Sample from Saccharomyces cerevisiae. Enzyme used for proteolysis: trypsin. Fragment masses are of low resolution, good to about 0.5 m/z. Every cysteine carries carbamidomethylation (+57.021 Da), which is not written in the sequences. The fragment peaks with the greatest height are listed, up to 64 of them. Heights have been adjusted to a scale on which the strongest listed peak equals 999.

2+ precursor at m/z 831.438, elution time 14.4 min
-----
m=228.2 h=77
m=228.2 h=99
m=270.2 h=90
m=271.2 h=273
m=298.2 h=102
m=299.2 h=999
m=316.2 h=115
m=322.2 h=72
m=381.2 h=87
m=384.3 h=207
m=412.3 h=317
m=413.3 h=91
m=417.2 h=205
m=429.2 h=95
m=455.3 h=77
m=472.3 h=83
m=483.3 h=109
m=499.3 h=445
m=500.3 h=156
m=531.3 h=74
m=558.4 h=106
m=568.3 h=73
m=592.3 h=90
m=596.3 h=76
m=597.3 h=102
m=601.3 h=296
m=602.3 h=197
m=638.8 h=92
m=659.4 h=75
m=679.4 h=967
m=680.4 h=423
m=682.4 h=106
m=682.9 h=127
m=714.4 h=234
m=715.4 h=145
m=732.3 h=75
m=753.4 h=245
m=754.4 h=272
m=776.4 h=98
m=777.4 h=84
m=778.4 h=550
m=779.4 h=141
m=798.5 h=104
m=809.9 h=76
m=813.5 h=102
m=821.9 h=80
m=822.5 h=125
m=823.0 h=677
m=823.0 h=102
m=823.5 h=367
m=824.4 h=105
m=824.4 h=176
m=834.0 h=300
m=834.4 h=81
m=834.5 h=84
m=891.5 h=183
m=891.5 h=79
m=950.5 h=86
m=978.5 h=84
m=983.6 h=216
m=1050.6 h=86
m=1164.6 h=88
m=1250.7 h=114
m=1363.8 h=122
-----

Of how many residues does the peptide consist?
Residues: 17.

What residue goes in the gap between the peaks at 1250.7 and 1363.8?
The peaks are 113.1 apart, matching leucine or isoleucine (L/I) with residue mass 113.1.

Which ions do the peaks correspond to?
271.2 a4, 299.2 b4, 384.3 a5, 412.3 b5, 413.3 b5 isotope, 499.3 b6, 500.3 b6 isotope, 592.3 y5, 596.3 b7-NH3, 679.4 y6, 680.4 y6 isotope, 682.4 y13++, 714.4 b8, 753.4 b9-H2O, 754.4 b9-NH3, 778.4 y7, 779.4 y7 isotope, 822.5 prec-H2O++, 891.5 y8, 983.6 b11, 1250.7 y12, 1363.8 y13

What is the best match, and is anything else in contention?
GGAIISNTGLVSQDTTK 0.99